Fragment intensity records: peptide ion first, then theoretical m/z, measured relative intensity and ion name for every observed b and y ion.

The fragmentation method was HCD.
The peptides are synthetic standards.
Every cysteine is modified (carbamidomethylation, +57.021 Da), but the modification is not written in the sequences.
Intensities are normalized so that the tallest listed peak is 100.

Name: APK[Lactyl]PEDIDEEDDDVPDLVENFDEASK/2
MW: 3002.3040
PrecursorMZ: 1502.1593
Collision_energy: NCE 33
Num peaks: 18
147.113 6 y1
169.097 7 b2
234.145 12 y2
305.182 12 y3
369.213 100 b3
434.225 14 y4
549.251 14 y5
696.320 9 y6
710.336 6 b6
810.363 20 y7
823.420 5 b7
939.405 34 y8
1038.474 14 y9
1151.558 19 y10
1311.559 4 b11
1363.638 49 y12
1462.706 8 y13
1541.613 8 b13

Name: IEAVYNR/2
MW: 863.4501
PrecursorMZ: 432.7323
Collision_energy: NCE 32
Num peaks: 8
175.119 59 y1
243.134 34 b2
289.162 6 y2
314.171 8 b3
452.225 27 y3
551.294 20 y4
622.331 100 y5
751.373 65 y6

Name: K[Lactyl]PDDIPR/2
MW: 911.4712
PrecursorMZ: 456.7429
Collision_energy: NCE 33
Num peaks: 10
175.119 100 y1
272.172 19 y2
298.176 7 b2
356.685 23 y6++
369.687 9 b6++
385.256 59 y3
500.283 17 y4
615.310 32 y5
712.362 15 y6
738.367 10 b6

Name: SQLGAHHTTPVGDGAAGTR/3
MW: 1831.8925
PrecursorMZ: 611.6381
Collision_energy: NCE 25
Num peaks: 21
216.098 48 b2
329.182 13 b3
404.225 4 y4
450.730 100 y10++
467.230 35 b9++
501.254 9 y11++
532.284 17 y6
565.291 22 b11++
593.802 9 b12++
594.299 13 b6
647.311 13 y7
651.315 13 b13++
688.837 9 y14++
704.332 57 y8
715.345 9 b15++
731.358 4 b7
752.866 52 y16++
803.401 9 y9
809.408 65 y17++
900.453 39 y10
933.454 35 b9